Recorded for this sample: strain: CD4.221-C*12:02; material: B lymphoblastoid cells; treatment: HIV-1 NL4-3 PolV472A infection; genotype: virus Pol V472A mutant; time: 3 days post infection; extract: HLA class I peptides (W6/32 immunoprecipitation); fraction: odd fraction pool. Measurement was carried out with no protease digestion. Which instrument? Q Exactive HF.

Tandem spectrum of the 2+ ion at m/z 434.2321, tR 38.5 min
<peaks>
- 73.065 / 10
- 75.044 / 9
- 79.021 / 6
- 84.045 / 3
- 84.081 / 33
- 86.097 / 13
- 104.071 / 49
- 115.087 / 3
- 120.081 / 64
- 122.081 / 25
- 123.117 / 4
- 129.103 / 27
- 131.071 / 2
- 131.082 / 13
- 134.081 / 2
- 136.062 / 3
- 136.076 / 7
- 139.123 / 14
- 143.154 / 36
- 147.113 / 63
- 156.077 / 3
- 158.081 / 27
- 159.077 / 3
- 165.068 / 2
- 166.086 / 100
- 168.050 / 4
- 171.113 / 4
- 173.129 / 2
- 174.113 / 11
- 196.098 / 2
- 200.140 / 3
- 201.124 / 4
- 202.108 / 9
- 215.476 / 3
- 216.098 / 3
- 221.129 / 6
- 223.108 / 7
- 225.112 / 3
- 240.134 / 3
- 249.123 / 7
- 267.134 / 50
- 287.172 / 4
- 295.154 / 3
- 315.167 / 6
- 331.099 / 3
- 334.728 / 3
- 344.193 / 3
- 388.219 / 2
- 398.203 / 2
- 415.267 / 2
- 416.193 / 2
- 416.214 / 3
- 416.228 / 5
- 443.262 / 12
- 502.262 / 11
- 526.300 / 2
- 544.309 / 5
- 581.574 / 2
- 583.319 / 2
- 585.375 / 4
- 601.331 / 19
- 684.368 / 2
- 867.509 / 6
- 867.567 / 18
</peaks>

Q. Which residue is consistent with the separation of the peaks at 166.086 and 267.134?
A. Delta = 101.048; match: threonine (T) (residue mass 101.048).

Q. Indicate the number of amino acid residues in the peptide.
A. The peptide has 9 residues.

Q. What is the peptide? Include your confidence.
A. SAKSGAVTF [98%]

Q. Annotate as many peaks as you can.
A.
84.081,K-NH3 immonium
120.081,F immonium
131.082,a2
159.077,b2
166.086,y1
216.098,SGA internal
249.123,y2-H2O
267.134,y2
287.172,b3
315.167,SGAV internal
344.193,AKSG internal
502.262,b6
583.319,b7-H2O
601.331,b7
684.368,b8-H2O

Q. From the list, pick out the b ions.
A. b2, b3, b6 and b7.